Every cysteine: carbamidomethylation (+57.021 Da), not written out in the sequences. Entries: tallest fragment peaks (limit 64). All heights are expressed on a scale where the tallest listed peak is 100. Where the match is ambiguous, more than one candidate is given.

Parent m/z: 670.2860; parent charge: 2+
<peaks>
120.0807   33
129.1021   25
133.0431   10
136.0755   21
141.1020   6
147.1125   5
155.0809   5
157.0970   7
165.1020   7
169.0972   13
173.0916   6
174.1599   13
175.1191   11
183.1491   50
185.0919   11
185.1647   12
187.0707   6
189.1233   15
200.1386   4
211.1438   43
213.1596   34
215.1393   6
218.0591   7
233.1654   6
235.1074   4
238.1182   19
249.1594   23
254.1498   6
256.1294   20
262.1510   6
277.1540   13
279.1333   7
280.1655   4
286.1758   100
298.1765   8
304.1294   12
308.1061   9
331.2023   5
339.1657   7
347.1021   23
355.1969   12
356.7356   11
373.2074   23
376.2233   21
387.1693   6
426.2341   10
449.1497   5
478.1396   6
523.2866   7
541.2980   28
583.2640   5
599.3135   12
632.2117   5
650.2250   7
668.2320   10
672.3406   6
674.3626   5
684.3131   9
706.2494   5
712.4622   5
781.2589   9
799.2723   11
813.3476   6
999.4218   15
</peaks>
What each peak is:
- 120.08: immonium F
- 133.04: immonium C(cam)
- 189.12: y2
- 238.12: internal PAS-18
- 256.13: internal PAS
- 280.17: internal SPL-18
- 286.18: y3
- 298.18: internal SPL
- 304.13: b3-18
- 347.10: internal CGE
- 355.20: y4-18
- 373.21: y4
- 387.17: internal MPAS
- 426.23: y5-18
- 478.14: internal CGEM
- 523.29: y6-18
- 541.30: y6
- 650.23: b6-18
- 668.23: b6
- 672.34: y7
- 781.26: b7-18
- 799.27: b7
Leading candidate: SSFCGEMPASPLG
Confidence: high, 90%
PTMs: only the fixed ones; Elemental formula: C56H86N14O20S2; Calculated monoisotopic mass: 1338.5584 Da; Intensity explained: 44%; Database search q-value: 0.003; From protein: Solute carrier family 15 member 3 (SLC15A3, Q8IY34); Residues: 128-140; Species: Homo sapiens; Observed mass: 1338.557 Da; Specificity: one end was not made by the enzyme; Order taken from the database: S1-E6, P8-A9, L12-G13

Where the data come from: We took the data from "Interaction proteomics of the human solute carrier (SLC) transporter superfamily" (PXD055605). Sample origin: Homo sapiens. The sample: strain: HEK 293 Jump In T-REx; material: cells; genotype: overexpression of strep-HA-tagged SLC15A3; treatment: doxycycline induction; dose: 1 µg/mL doxycycline; time: 24 h induction; medium: high-glucose DMEM with 10% FBS; extract: StrepTactin affinity purification. Digestion: trypsin. How were the spectra acquired? On Q Exactive, using HCD.